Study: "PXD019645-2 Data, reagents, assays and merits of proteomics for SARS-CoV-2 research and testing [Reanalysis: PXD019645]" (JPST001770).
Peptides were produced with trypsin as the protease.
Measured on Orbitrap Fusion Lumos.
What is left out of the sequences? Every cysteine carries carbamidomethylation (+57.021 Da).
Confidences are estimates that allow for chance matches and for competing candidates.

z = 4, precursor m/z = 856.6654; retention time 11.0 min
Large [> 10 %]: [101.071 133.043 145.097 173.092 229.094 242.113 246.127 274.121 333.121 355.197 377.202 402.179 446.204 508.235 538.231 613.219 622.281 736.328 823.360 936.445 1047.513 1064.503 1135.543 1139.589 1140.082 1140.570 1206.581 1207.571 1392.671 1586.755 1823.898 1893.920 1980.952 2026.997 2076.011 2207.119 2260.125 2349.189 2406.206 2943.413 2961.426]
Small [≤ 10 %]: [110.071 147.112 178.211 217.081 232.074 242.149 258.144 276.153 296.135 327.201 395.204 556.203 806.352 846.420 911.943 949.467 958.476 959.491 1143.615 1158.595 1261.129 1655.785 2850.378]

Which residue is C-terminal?
That is lysine (K).

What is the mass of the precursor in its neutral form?
Taking the proton mass 1.00728 off the m/z and then multiplying by 4 gives 3422.632 Da.

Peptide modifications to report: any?
No, none.

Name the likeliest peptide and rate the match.
#1 TACIQSENNGAALLSAHVGHSVAAQISNNMTEK (0.99)

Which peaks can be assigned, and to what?
101.071	immonium Q
110.071	immonium H
133.043	immonium C(cam)
145.097	a2
147.112	y1
173.092	b2
217.081	SE internal
229.094	NN internal
232.074	AC internal
242.149	IQ internal
246.127	CI-CO internal
258.144	y2-H2O
274.121	CI internal
276.153	y2
296.135	SAH internal
333.121	b3
377.202	y3
395.204	SAHV internal
402.179	CIQ internal
446.204	b4
508.235	y4
622.281	y5
736.328	y6
823.360	y7
911.943	y17^2
936.445	y8
1047.513	y20^2
1064.503	y9
1135.543	y10
1139.589	y22^2
1140.082	y22^2 M+1
1206.581	y11
1392.671	y13
1586.755	y15
1893.920	y18
1980.952	y19
2076.011	y20-H2O
2207.119	y21
2260.125	y22-H2O
2349.189	y23
2406.206	y24
2850.378	y28
2961.426	y29-NH3

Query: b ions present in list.
b2, b3 and b4.